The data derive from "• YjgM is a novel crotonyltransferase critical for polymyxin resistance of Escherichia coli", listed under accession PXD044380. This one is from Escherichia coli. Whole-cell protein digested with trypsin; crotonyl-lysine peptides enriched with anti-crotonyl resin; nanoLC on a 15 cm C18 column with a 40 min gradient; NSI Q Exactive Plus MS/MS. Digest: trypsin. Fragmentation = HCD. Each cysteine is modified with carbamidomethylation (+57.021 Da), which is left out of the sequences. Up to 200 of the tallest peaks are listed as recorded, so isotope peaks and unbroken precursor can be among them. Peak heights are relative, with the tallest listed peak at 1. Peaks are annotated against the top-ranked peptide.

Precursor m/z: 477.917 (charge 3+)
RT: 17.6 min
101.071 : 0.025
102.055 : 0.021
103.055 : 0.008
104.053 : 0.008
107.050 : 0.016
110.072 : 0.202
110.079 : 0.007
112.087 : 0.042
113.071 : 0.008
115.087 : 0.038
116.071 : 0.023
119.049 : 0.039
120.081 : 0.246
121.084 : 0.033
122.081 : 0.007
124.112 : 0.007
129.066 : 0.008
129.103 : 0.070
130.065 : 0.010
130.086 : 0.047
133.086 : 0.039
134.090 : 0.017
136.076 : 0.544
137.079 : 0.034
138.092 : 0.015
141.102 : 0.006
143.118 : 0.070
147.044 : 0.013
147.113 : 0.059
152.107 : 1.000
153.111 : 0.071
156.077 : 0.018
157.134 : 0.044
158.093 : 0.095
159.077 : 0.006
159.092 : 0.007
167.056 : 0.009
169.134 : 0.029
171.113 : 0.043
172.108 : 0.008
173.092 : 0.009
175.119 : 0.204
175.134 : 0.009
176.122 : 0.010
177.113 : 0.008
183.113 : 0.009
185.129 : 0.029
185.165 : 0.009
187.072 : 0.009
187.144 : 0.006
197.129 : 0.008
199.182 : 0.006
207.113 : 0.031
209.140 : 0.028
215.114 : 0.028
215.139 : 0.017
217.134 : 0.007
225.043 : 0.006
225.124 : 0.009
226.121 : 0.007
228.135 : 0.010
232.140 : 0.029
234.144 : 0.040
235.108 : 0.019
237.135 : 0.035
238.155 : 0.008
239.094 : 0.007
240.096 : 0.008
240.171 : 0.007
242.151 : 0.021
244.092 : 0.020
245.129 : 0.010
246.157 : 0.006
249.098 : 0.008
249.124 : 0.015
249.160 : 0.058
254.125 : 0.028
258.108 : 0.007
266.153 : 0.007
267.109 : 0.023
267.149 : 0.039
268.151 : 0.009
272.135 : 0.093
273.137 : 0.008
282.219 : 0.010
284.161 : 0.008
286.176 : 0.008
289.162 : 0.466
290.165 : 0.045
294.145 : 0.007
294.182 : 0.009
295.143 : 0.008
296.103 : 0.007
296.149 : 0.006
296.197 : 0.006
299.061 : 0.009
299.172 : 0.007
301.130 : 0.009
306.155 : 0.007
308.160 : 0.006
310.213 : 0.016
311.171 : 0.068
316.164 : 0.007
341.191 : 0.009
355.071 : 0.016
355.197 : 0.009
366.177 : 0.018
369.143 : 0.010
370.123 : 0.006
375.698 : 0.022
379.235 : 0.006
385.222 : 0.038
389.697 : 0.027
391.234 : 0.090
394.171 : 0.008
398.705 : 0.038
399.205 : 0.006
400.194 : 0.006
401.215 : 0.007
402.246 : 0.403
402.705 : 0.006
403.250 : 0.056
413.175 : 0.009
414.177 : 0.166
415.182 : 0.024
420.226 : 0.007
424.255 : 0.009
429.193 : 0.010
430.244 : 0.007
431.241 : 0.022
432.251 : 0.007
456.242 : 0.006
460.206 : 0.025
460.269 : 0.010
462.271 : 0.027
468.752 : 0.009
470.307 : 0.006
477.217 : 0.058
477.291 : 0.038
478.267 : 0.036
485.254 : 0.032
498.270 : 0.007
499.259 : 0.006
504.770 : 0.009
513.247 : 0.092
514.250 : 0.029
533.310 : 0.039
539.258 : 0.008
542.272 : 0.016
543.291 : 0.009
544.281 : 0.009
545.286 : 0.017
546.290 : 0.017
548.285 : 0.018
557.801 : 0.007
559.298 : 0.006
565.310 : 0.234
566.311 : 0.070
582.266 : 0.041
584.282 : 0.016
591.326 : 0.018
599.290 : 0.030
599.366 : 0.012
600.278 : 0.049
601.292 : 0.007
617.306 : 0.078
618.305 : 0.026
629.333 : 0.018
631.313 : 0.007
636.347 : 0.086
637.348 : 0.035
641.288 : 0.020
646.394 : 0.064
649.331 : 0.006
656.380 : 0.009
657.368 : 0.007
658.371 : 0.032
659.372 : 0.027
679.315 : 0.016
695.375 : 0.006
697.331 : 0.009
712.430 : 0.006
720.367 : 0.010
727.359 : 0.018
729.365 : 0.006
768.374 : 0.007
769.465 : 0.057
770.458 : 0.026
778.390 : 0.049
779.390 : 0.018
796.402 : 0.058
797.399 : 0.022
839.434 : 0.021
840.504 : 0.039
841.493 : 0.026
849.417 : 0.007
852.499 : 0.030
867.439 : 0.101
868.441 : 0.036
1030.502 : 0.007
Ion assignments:
ion	m/z
y1	175.119
y2	232.140
y3	289.162
y4	402.246
y5	565.310
y6	636.347
b3	414.177
b4	513.247
b5	600.278
b6	796.402
b6 2+	398.705
b7	867.439
b8	1030.502
y1-NH3	158.093
y2-NH3	215.114
y3-NH3	272.135
y4-NH3	385.222
y5-NH3	548.285
b5-H2O	582.266
b6-H2O	778.390
b6-H2O 2+	389.697
a2	249.124
a4	485.254
int(LG-CO)	143.118
int(LG)	171.113
int(AY-CO)	207.113
int(HV-CO)	209.140
int(LGG)	228.135
int(AY)	235.108
int(HV)	237.135
int(EH-H2O)	249.098
int(EH)	267.109
int(SK(cr))	284.161
int(SK(cr)A)	355.197
int(EHV)	366.177
E immonium	102.055
H immonium	110.072
R-NH3 immonium	112.087
F immonium	120.081
Y immonium	136.076
F immonium isotope	121.084
Y immonium isotope	137.079
y1 isotope	176.122
y3-NH3 isotope	273.137
y3 isotope	290.165
b6 2+ isotope	399.205
y4 isotope	403.250
b3 isotope	415.182
b4 isotope	514.250
y5 isotope	566.311
y6 isotope	637.348
b6-H2O isotope	779.390
b6 isotope	797.399
b7 isotope	868.441
Interpretation: FEHVSK(cr)AYLGGR
Reliability: 0.99
Other contenders: -
PTMs: crotonylation on K6
Calculated mass: 1430.7306 Da
Backbone bonds with an ion: 9 of 11
Protein: Cell division ATP-binding protein FtsE (ftsE, P0A9R9)
Organism: Escherichia coli
Observed mass: 1430.729 Da
Order taken from the database: F1-H3